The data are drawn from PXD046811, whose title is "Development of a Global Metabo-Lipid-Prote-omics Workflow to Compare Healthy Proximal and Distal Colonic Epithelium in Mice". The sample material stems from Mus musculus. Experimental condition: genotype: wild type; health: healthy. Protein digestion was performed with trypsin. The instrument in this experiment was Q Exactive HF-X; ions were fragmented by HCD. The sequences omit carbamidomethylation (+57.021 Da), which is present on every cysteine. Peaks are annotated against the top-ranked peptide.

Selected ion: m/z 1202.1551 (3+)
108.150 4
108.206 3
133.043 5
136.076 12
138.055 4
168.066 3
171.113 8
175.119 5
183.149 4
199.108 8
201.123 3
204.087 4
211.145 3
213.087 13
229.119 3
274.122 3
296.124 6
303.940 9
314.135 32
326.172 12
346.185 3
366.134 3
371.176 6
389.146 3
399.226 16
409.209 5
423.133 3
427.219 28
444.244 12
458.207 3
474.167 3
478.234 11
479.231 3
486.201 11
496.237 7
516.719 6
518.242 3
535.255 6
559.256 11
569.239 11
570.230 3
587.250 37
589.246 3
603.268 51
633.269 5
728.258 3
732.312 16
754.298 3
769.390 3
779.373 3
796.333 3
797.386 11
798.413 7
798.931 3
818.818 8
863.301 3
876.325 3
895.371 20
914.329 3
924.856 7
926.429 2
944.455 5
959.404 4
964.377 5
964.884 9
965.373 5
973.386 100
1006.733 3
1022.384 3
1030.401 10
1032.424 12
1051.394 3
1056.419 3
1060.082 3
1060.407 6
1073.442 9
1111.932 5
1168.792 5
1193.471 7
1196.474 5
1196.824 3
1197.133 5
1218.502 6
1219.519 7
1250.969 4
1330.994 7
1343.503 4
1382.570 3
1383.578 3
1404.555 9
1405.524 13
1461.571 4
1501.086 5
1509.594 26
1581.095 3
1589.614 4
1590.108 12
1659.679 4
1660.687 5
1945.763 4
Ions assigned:
m/z 133.04: imm C(cam)
m/z 136.08: imm Y
m/z 171.11: a2
m/z 175.12: y1
m/z 183.15: int(PI-CO)
m/z 199.11: b2
m/z 201.12: int(DL-CO)
m/z 211.15: int(PI)
m/z 213.09: int(PD)
m/z 229.12: int(DL)
m/z 274.12: int(LC)
m/z 296.12: b3-H2O
m/z 314.14: b3
m/z 326.17: int(PDL)
m/z 346.19: y3
m/z 371.18: int(LCP)
m/z 389.15: int(DLC)
m/z 399.23: a4
m/z 409.21: b4-H2O
m/z 423.13: int(FCD)
m/z 427.22: b4
m/z 486.20: int(PDLC)
m/z 516.72: y8++
m/z 518.24: int(CPIF)
m/z 559.26: a5
m/z 569.24: b5-H2O
m/z 587.25: b5
m/z 603.27: y5
m/z 633.27: int(PIFCD)
m/z 728.26: int(PPDECE)
m/z 732.31: y6
m/z 754.30: y11++
m/z 769.39: a7
m/z 779.37: b7-H2O
m/z 796.33: int(PIFCDY)
m/z 797.39: b7
m/z 818.82: y12++
m/z 876.33: y13++
m/z 895.37: y7
m/z 924.86: y14++
m/z 944.46: b8
m/z 964.38: y15-H2O++
m/z 964.88: y15-NH3++
m/z 973.39: y15++
m/z 1030.40: y16++
m/z 1032.42: y8
m/z 1111.93: y17++
m/z 1193.47: y18++
m/z 1196.47: precursor-NH3+++
m/z 1218.50: y9
m/z 1219.52: b10
m/z 1250.97: y19++
m/z 1330.99: y20++
m/z 1382.57: b11
m/z 1383.58: b11 isotope
m/z 1501.09: y23-NH3++
m/z 1509.59: y23++
m/z 1581.10: y24-NH3++
m/z 1589.61: y24++
m/z 1590.11: y24++ isotope
m/z 1659.68: b13
m/z 1660.69: b13 isotope
m/z 1945.76: y15
Call: TPDLCPIFCDYYNPPDECEWHYEPCGNR
Chance of being right: 99%
PTMs: only the fixed ones; Mass error: +4.7 ppm; Backbone bonds with an ion: 22 of 27; Neutral mass: 3603.443 Da; Order not fixed by the main ion series: T1-P2, P6-I7, C18-E19, P24-C25, G26-N27